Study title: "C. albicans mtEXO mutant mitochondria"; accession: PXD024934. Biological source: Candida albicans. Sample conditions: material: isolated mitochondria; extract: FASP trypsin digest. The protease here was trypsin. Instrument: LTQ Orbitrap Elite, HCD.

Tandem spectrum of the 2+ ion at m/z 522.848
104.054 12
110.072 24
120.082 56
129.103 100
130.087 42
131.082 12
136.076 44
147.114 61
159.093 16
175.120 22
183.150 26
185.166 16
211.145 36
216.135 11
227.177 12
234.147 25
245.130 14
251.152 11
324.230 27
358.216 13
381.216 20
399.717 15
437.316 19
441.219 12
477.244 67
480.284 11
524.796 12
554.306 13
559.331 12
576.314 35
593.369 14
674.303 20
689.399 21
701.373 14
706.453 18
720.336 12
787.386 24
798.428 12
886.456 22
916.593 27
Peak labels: 147.114 [y1 +K] | 234.147 [y2 +S] | 381.216 [y3 +F] | 480.284 [y4 +V] | 593.369 [y5 +L] | 706.453 [y6 +I] | 916.593 [y8 +PL] | 129.103 [y1-H2O] | 130.087 [y1-NH3] | 216.135 [y2-H2O] | 324.230 [b6-NH3^2] | 437.316 [internal PLIL] | 120.082 [imm F]
Possible sequences:
1. KPLILVFSK 99%
Cleavages seen: 7 of 8
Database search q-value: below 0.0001
Source protein: 2-oxoglutarate dehydrogenase, mitochondrial (KGD1, A0A1D8PJ26)
Taxon: Candida albicans
Observed mass: 1043.681 Da
Stretches of unproven order: P2-L3